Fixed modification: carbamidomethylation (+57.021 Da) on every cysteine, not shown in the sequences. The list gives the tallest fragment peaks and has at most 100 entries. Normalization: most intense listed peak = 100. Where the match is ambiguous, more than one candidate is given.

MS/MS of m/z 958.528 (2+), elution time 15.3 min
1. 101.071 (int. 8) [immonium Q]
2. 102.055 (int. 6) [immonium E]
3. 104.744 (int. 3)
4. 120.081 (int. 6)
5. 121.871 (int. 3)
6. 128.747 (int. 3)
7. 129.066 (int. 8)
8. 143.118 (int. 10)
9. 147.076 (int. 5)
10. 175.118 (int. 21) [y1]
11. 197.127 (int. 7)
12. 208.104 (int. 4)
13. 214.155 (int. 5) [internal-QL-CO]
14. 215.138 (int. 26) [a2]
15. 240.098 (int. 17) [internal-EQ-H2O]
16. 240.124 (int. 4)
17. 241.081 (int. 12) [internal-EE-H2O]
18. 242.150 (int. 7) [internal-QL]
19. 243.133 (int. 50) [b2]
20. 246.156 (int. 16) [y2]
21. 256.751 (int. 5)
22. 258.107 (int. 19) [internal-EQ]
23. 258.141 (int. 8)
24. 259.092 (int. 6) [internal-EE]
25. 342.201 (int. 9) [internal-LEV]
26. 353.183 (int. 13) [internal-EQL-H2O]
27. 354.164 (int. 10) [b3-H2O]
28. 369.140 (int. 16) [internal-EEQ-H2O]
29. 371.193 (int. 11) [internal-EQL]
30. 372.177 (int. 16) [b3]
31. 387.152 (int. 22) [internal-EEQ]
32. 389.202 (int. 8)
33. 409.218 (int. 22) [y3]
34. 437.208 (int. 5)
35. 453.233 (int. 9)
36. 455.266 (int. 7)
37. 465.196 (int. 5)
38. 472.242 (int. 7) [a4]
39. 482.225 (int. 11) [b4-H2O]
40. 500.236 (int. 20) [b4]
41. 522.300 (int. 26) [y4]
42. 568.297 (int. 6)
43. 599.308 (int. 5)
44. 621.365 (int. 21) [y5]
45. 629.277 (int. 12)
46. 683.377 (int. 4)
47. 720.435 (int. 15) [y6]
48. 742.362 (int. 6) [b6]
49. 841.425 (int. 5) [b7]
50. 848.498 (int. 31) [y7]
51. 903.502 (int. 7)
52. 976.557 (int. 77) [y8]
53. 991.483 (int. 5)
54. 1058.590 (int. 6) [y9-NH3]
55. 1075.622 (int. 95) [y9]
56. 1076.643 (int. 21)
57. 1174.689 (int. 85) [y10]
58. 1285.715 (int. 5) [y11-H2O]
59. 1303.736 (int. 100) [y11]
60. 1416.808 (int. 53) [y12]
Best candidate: IEEQLEVVQQVVLYAR [confident]
Elemental formula: C86H142N22O27; Monoisotopic mass: 1915.0415 Da; Matched intensity: 85%; Bond coverage: 14 of 15; Neutral mass: 1915.041 Da; Order not fixed by the main ion series: I1-E2

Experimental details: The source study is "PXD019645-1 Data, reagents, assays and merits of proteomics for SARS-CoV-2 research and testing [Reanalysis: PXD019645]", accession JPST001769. The protease here was trypsin. Source instrument: Orbitrap Fusion Lumos.